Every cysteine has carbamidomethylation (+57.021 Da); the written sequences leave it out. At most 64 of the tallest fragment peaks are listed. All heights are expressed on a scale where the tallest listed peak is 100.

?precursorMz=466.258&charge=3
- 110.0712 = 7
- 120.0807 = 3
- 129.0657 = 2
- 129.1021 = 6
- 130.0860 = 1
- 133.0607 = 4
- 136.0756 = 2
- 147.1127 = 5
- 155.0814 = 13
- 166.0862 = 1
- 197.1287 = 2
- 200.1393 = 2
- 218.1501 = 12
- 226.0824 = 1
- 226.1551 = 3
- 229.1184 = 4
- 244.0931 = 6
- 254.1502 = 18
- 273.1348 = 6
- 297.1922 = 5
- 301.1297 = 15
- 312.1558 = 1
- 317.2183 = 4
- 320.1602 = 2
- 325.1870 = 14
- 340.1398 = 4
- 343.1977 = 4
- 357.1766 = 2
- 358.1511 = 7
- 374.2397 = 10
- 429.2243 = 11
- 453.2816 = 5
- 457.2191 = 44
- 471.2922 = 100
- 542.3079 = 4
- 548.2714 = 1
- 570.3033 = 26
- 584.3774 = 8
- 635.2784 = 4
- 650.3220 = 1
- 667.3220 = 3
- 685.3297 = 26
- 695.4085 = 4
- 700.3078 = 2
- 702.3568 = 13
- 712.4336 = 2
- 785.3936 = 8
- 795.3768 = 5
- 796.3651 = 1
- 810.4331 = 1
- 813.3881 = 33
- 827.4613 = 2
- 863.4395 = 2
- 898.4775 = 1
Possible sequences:
1. HYGVIDQIPGVAK: 99%
Elemental formula: C64H101N17O18 | Calculated mass: 1395.7510 Da | Intensity explained: 88% | Neutral mass: 1395.752 Da | Termini: one end was not made by the enzyme | Stretches of unproven order: H1-Y2
Labelled peaks: immonium H = 110.0712 | y1-18 = 129.1021 | y1-17 = 130.0860 | immonium Y = 136.0756 | y1 = 147.1127 | int. PG = 155.0814 | y2-18 = 200.1393 | y2 = 218.1501 | int. ID = 229.1184 | int. DQ = 244.0931 | int. PGV = 254.1502 | a2 = 273.1348 | b2 = 301.1297 | y3 = 317.2183 | int. YGV = 320.1602 | int. PGVA = 325.1870 | b3-18 = 340.1398 | int. IDQ = 357.1766 | b3 = 358.1511 | y4 = 374.2397 | a4 = 429.2243 | b4 = 457.2191 | y5 = 471.2922 | a5 = 542.3079 | b5 = 570.3033 | y6 = 584.3774 | b6-18 = 667.3220 | b6 = 685.3297 | y7-17 = 695.4085 | y7 = 712.4336 | a7 = 785.3936 | b7-18 = 795.3768 | b7-17 = 796.3651 | y8-17 = 810.4331 | b7 = 813.3881 | y8 = 827.4613

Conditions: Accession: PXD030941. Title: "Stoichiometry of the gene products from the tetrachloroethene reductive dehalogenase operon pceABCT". Digested with trypsin. Source instrument: Orbitrap Exploris 480.